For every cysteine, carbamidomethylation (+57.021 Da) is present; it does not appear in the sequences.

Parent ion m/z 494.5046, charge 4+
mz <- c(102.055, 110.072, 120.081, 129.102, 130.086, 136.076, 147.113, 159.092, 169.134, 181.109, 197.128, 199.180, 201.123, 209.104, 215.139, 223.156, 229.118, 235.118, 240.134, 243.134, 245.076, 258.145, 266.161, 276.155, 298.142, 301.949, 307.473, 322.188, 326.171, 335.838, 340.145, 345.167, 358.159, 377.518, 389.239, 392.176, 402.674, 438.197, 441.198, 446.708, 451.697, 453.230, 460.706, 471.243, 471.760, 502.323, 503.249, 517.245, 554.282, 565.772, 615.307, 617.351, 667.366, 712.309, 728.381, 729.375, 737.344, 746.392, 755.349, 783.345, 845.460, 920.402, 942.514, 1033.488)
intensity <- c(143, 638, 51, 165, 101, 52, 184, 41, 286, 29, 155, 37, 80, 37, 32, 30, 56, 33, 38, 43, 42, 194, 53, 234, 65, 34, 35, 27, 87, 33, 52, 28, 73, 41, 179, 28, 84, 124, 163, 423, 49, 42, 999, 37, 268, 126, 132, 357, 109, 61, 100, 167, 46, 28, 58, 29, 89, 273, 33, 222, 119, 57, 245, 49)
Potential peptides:
#1 HKDEAMAHIPVEDLIEK (confident, 99%)
Chemical formula: C86H139N23O28S
Monoisotopic mass: 1973.9881 Da
Intensity explained: 85%
Bonds covered: 12 of 16
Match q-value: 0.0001
Order not shown by the fragments: H1-K2, D3-M6
Fragment assignments: [(102.055, "immonium E"), (110.072, "immonium H"), (129.102, "y1-18"), (130.086, "y1-17"), (147.113, "y1"), (169.134, "int. PV-28"), (181.109, "int. AH-28"), (197.128, "int. PV"), (201.123, "int. VE-28"), (209.104, "int. AH"), (215.139, "int. IE-28"), (229.118, "int. VE"), (243.134, "int. IE"), (245.076, "int. DE"), (258.145, "y2-18"), (266.161, "b2"), (276.155, "y2"), (307.473, "b8^3"), (322.188, "int. AHI"), (326.171, "int. PVE"), (340.145, "int. MAH"), (345.167, "b9^3"), (358.159, "int. EDL"), (377.518, "b10^3"), (389.239, "y3"), (392.176, "b7^2"), (441.198, "int. PVED"), (451.697, "b8-18^2"), (453.230, "int. MAHI"), (460.706, "b8^2"), (471.243, "int. EDLI"), (471.760, "y8^2"), (502.323, "y4"), (517.245, "b9^2"), (554.282, "int. PVEDL"), (565.772, "b10^2"), (615.307, "b11^2"), (617.351, "y5"), (667.366, "int. PVEDLI"), (712.309, "b6"), (728.381, "y6-18"), (737.344, "b13^2"), (746.392, "y6"), (755.349, "a7"), (783.345, "b7"), (845.460, "y7"), (920.402, "b8"), (942.514, "y8"), (1033.488, "b9")]

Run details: Sample: Arabidopsis thaliana. Sample conditions: strain: Columbia-0; genotype: wild type. The proteins underwent trypsin digestion. Measured on Q Exactive HF (HCD).